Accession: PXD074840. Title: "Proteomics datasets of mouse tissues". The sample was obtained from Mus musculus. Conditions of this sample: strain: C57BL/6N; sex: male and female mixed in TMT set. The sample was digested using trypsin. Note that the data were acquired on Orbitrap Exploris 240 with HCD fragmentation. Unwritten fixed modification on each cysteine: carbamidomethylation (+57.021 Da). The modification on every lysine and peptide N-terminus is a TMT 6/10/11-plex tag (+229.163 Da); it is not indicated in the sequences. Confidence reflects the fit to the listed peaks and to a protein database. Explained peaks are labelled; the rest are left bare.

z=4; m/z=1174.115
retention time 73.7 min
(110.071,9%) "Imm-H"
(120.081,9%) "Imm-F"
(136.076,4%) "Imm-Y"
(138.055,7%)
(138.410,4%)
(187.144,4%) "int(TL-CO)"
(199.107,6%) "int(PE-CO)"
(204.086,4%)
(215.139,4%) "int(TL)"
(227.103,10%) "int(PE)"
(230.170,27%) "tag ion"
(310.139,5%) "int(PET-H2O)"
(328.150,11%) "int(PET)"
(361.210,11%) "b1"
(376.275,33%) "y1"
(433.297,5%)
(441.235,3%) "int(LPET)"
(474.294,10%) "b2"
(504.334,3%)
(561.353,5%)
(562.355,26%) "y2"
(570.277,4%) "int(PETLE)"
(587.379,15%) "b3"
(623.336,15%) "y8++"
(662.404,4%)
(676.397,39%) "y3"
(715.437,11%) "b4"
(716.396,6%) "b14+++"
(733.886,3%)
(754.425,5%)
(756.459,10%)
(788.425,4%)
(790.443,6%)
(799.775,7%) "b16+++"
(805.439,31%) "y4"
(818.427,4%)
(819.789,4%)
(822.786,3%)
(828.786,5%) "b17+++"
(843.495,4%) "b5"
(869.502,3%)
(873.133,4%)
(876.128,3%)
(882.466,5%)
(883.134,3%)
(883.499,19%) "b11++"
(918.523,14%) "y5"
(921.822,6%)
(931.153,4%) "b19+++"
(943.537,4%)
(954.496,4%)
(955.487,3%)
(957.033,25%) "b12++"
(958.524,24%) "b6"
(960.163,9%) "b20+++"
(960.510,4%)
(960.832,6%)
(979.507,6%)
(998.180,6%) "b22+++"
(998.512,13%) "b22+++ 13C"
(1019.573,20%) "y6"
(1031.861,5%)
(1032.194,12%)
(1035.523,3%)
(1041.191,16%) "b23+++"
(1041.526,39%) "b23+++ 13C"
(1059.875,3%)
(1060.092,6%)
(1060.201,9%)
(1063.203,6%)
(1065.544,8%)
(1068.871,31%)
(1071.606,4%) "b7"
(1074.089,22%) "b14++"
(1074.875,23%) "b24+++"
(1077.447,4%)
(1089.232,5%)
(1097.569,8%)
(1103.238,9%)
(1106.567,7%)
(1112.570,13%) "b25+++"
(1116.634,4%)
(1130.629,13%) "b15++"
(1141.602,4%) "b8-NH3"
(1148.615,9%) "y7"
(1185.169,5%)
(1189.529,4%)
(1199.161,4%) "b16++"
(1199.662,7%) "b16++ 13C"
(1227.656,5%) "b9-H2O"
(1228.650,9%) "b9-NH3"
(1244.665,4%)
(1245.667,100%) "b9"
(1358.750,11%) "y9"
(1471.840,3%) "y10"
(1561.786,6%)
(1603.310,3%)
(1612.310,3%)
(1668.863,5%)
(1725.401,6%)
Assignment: MLLQQDLSSYKFPHLHSCFSGGETLLPETLENWK, high, 99%
Modified residues: only the fixed ones | Formula: C205[13C]12H333N48[15N]3O60S2 | Share of listed intensity explained: 72% | Backbone bonds with an ion: 28 of 33 | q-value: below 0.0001 | Observed mass: 4692.431 Da | Order not shown by the fragments: Y10-K11, P13-H14, C18-F19